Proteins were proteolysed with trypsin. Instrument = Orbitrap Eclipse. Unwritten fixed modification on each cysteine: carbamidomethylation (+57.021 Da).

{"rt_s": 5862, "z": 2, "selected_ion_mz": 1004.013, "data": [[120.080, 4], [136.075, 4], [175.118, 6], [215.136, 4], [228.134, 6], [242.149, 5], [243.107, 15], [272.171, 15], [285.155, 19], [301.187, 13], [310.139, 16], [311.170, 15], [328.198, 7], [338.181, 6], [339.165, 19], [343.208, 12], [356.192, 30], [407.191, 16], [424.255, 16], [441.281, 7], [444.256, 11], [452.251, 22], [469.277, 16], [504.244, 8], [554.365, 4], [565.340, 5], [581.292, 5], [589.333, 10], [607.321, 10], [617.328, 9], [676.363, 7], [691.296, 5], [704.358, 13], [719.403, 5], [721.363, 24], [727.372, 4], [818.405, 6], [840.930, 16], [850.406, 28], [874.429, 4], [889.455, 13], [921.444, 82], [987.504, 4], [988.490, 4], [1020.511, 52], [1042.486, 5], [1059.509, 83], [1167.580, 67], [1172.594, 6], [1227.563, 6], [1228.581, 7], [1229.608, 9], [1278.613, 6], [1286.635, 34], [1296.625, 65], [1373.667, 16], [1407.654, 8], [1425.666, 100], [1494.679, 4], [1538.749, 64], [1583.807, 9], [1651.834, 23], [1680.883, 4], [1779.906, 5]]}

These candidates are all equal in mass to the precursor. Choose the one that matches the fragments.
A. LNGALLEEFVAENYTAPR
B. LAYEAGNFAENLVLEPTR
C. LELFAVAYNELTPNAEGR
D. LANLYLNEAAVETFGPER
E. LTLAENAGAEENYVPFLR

A
The b and y ions that match come to 19 for A, 1 for B, 2 for C, 1 for D and 2 for E.

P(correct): 0.99
Annotated peaks: 120.080 is imm(F), 136.075 is imm(Y), 175.118 is y1, 228.134 is b2, 242.149 is int. GAL, 243.107 is int. NGA, 272.171 is y2, 285.155 is b3, 328.198 is a4, 338.181 is b4-H2O, 339.165 is b4-NH3, 343.208 is y3, 356.192 is b4, 441.281 is a5, 444.256 is y4, 452.251 is b5-NH3, 469.277 is b5, 565.340 is b6-NH3, 607.321 is y5, 721.363 is y6, 850.406 is y7, 921.444 is y8, 1020.511 is y9, 1167.580 is y10, 1278.613 is y11-H2O, 1296.625 is y11, 1407.654 is y12-H2O, 1425.666 is y12, 1538.749 is y13, 1651.834 is y14, 1779.906 is y16